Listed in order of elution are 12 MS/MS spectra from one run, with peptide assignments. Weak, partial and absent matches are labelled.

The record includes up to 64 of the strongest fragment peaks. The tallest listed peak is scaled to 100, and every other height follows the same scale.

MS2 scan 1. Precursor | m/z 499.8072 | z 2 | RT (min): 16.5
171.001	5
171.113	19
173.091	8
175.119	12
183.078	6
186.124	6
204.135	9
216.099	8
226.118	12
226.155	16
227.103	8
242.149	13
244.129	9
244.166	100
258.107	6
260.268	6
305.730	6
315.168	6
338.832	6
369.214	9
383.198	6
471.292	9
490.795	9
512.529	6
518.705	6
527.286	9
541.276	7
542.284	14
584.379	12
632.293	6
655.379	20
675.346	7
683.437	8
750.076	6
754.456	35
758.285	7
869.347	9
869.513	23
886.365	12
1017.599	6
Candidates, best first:
* KDAVIGAVPK with an M+1 precursor: very high
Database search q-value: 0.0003
Neutral mass: 997.600 Da (M+1 peak)
Fragment assignments: {"internal AV": 171.113, "b2-H2O+": 226.118, "y2-H2O+": 226.155, "b2-NH3+": 227.103, "internal IGA": 242.149, "b2+": 244.129, "y2+": 244.166, "b3+": 315.168, "b8-NH3++": 369.214, "y5+": 471.292, "precursor-NH3++": 490.795, "y6+": 584.379, "b7+": 655.379, "y7+": 683.437, "b8+": 754.456, "y9+": 869.513}

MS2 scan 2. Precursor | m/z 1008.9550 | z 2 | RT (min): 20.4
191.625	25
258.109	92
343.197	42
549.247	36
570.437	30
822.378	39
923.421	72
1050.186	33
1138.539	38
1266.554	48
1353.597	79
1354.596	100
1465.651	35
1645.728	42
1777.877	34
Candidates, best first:
* AADLYQSEDVTTTANQC(+57.02)K with an M+2 precursor: high
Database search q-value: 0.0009
Neutral mass: 2015.895 Da (M+2 peak)
Fragment assignments: {"b3+": 258.109, "y4+": 549.247, "y7+": 822.378, "y8+": 923.421, "y11+": 1266.554, "y12+": 1353.597, "y12+ isotope": 1354.596}

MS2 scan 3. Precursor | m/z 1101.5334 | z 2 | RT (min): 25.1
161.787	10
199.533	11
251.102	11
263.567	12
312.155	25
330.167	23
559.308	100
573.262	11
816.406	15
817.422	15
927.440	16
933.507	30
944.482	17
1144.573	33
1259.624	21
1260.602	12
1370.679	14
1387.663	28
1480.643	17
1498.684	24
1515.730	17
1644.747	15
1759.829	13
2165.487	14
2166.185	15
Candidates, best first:
* ISELNEQQDSLQEQPDLSK with an M+1 precursor: very high
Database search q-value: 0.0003
Neutral mass: 2201.052 Da (M+1 peak)
Fragment assignments: {"b3-H2O+": 312.155, "b3+": 330.167, "y5+": 559.308, "y7+": 816.406, "y8-NH3+": 927.440, "y8+": 944.482, "y10+": 1144.573, "y11+": 1259.624, "y12+": 1387.663, "y13-NH3+": 1498.684, "y13+": 1515.730, "y14+": 1644.747}

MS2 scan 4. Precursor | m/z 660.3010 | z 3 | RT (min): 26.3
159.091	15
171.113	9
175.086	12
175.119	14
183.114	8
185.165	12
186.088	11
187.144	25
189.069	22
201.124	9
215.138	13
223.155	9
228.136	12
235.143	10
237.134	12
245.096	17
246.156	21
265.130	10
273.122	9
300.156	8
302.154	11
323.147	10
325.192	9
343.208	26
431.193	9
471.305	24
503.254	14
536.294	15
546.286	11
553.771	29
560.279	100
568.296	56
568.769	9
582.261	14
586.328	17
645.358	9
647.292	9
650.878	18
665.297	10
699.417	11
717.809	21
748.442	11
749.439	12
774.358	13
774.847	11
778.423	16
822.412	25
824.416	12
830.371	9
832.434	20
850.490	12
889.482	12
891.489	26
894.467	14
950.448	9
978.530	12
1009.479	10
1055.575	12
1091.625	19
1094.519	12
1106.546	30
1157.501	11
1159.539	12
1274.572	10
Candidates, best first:
* MGLEIC(+57.02)DDDETIDKPAR with an M+1 precursor: very high
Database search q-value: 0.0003
Neutral mass: 1977.881 Da (M+1 peak)
Fragment assignments: {"y1+": 175.119, "b2+": 189.069, "y2+": 246.156, "internal GLE": 300.156, "b3+": 302.154, "y3+": 343.208, "b4+": 431.193, "y4+": 471.305, "y5+": 586.328, "y6+": 699.417, "y12++": 717.809, "y13++": 774.358, "y14-NH3++": 830.371, "y10+": 1159.539, "y11+": 1274.572}

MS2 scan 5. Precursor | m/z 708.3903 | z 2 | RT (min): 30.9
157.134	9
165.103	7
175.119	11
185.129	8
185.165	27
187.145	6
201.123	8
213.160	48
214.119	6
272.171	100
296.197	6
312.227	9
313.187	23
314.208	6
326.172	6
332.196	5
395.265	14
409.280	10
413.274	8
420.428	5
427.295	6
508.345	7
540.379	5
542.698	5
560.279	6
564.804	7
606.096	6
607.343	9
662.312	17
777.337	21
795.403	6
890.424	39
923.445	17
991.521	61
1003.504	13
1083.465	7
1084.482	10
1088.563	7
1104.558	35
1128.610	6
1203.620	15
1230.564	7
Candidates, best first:
* VLVTILDTSSDPR: moderate
Neutral mass: 1414.766 Da
Fragment assignments: {"y1+": 175.119, "a2+": 185.165, "internal VT": 201.123, "b2+": 213.160, "y2+": 272.171, "internal LVT-H2O": 296.197, "b3+": 312.227, "internal LVT": 314.208, "b4-H2O+": 395.265, "b4+": 413.274, "b5-H2O+": 508.345, "y6+": 662.312, "y7+": 777.337, "y8+": 890.424, "y9+": 1003.504, "y10+": 1104.558, "y11+": 1203.620}

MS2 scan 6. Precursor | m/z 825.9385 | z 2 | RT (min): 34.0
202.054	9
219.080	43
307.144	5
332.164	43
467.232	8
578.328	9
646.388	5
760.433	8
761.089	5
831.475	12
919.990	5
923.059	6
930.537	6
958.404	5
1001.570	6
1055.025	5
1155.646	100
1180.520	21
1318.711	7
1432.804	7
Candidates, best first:
* AM(+15.99)LYPGAVANGLITSR with an M+1 precursor: very high
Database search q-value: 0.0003
Neutral mass: 1649.862 Da (M+1 peak)
Fragment assignments: {"b2+": 219.080, "b3+": 332.164, "y12++": 578.328, "y6+": 646.388, "y7+": 760.433, "y8+": 831.475, "y9+": 930.537, "y10+": 1001.570, "y12+": 1155.646, "y13+": 1318.711}

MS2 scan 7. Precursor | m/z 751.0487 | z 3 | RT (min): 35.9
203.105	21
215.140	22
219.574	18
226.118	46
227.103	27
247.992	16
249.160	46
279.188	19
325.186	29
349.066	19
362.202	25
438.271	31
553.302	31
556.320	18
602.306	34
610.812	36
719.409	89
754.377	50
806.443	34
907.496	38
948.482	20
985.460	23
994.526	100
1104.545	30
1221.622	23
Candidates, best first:
* LYPQVIDSNPESTSPFLSQK with an M+1 precursor: high
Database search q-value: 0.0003
Neutral mass: 2250.124 Da (M+1 peak)
Fragment assignments: {"internal PQ": 226.118, "internal PE": 227.103, "a2+": 249.160, "internal PQV": 325.186, "y3+": 362.202, "internal PQVI": 438.271, "internal PQVID": 553.302, "y11-NH3++": 602.306, "y11++": 610.812, "y6+": 719.409, "y7+": 806.443, "y8+": 907.496, "y9+": 994.526}

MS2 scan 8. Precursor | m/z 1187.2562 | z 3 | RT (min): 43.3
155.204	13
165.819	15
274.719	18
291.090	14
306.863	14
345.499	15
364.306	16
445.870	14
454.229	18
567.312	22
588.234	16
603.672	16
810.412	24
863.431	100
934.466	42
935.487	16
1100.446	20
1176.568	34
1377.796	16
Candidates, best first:
* GLDPALGWNGILSQQQYGNQQINQAPSVQSMSK with an M+2 precursor: low
Neutral mass: 3558.747 Da (M+2 peak)
Fragment assignments: {"b5+": 454.229, "b6+": 567.312, "b8+": 810.412, "y8+": 863.431, "y9+": 934.466, "y11+": 1176.568}

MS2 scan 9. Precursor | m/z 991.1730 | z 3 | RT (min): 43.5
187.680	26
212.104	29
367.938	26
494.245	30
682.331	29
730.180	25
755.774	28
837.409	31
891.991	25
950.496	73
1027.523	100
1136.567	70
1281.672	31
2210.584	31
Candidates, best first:
* VTLYQDAHVPEGSLPNLWLENGVQYK with an M+1 precursor: low
Neutral mass: 2970.497 Da (M+1 peak)
Fragment assignments: {"internal PN": 212.104, "y7+": 837.409, "y8+": 950.496, "b9+": 1027.523, "y9+": 1136.567}

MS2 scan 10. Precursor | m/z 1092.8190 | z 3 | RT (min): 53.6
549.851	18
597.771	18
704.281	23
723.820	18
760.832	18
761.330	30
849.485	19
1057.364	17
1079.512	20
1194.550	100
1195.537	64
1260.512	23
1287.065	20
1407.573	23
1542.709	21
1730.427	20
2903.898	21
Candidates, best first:
* C(+57.02)PANGFYTYDAFIAAANSFPGFGTTGDDTAR with an M+1 precursor: low
Neutral mass: 3275.435 Da (M+1 peak)
Fragment assignments: {"y12++": 597.771, "y12+": 1194.550, "b11+": 1260.512, "b12+": 1407.573, "y15+": 1542.709}

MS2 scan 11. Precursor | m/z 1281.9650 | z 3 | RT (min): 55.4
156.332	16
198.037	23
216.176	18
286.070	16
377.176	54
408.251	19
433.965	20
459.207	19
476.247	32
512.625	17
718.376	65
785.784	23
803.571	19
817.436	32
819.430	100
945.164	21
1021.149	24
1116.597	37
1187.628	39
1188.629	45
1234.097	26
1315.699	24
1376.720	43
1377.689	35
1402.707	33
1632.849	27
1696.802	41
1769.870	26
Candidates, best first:
* SLEEVPKTEYSIPDASSIQAFM(+15.99)SQAADLVELVDSR with an M+2 precursor: moderate
Neutral mass: 3842.873 Da (M+2 peak)
Fragment assignments: {"y3+": 377.176, "b4+": 459.207, "y4+": 476.247, "y6+": 718.376, "y7+": 817.436, "y10+": 1116.597, "y11+": 1187.628, "y11+ isotope": 1188.629, "y12+": 1315.699, "b12+": 1376.720, "y13+": 1402.707, "y15+": 1696.802}

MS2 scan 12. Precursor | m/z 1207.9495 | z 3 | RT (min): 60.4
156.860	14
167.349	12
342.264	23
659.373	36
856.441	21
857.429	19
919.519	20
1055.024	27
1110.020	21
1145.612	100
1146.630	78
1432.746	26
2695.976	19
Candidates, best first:
* TVLEDGQILDVIDTPGLFDFSAEPEFIGNEIVK with an M+1 precursor: low
Neutral mass: 3620.827 Da (M+1 peak)
Fragment assignments: {"y6+": 659.373, "b8+": 856.441, "y8+": 919.519, "y19++": 1055.024, "y10+": 1145.612, "y13+": 1432.746}

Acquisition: The origin of the sample is Nicotiana benthamiana. Experimental condition: material: leaf; treatment: biotin labelling; extract: streptavidin enrichment of biotinylated proteins. The protease used was trypsin. The measurements used Q Exactive as the mass spectrometer and HCD for fragmentation.